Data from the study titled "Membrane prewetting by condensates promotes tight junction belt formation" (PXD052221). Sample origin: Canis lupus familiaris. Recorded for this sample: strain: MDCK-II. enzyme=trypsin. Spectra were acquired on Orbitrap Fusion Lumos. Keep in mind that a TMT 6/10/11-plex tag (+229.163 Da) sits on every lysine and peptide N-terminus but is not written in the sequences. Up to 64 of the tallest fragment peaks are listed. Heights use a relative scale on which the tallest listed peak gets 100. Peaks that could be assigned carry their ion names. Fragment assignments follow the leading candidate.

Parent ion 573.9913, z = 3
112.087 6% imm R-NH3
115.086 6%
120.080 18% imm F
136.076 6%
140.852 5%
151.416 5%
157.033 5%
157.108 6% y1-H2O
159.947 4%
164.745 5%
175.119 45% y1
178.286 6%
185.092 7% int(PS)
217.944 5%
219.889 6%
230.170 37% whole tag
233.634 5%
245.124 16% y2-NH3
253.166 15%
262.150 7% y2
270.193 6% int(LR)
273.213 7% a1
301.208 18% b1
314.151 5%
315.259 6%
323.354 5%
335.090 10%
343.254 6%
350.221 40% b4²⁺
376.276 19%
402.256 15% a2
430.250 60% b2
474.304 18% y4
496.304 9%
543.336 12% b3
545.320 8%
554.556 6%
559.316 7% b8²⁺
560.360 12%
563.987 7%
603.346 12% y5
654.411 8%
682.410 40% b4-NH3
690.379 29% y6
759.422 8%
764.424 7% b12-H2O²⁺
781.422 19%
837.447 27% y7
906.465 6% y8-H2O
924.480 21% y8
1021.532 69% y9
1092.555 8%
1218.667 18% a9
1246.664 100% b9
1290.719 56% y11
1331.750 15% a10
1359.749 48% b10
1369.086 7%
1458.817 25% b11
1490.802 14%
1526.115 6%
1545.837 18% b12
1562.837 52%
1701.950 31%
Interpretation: AELRPSFSELVSR (almost certain)
Elemental formula: C73[13C]4H127N20[15N]O23; Precursor mass error: +0.1 ppm; Matched intensity: 72%; Cleavages seen: 12 of 12; Organism: Canis lupus; Residues whose order the peaks leave open: none